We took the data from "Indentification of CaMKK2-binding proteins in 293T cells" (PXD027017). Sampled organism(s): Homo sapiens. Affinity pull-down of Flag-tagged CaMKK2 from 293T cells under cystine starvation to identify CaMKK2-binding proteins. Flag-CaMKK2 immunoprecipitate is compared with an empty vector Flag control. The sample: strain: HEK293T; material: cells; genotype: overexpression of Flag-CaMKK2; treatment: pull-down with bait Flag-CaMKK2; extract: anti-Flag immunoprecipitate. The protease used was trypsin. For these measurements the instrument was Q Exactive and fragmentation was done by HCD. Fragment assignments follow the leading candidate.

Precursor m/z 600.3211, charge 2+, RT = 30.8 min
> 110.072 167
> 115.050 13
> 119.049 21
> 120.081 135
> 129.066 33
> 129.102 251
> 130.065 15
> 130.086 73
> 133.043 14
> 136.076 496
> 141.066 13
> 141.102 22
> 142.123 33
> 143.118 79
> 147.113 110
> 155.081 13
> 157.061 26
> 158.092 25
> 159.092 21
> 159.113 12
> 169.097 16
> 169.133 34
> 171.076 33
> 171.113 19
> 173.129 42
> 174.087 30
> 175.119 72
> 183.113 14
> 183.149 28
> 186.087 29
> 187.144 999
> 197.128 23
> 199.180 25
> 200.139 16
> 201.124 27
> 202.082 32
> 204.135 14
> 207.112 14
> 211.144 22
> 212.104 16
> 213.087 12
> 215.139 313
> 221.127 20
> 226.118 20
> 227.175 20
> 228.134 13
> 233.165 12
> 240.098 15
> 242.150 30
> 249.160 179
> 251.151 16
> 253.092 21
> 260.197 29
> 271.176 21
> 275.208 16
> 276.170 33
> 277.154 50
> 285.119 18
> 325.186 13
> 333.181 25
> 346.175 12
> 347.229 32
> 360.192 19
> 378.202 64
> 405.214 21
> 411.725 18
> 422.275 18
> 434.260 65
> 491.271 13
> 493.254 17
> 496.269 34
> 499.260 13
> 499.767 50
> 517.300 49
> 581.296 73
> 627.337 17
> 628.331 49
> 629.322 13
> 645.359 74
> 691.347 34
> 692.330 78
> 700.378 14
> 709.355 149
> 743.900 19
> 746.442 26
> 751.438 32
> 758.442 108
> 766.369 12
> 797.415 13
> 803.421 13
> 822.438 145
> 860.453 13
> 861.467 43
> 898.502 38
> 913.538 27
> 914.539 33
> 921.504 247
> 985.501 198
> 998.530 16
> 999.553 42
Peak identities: 129.10: y1-H2O, 130.09: y1-NH3, 136.08: immonium Y, 147.11: y1, 173.13: int SL-CO, 183.11: int SL-H2O, 187.14: a2, 197.13: b2-H2O, 201.12: int SL, 215.14: b2, 242.15: int LQ, 249.16: int LY-CO, 260.20: y2, 277.15: int LY, 346.18: y6-H2O++, 347.23: y3, 360.19: b3-H2O, 378.20: b3, 405.21: int YLQ, 411.73: y7++, 434.26: y4, 493.25: y8++, 517.30: y5-CH4SO, 581.30: y5, 645.36: y6-CH4SO, 691.35: y6-H2O, 692.33: y6-NH3, 709.36: y6, 758.44: y7-CH4SO, 822.44: y7, 921.50: y8-CH4SO, 985.50: y8
Suggested sequence: TLYLQM(+15.99)SSLK
Probability correct: 99%
Elemental formula: C53H90N12O17S
Mass error: +0.7 ppm
Explained intensity: 68%
Backbone bonds with an ion: 8 of 9
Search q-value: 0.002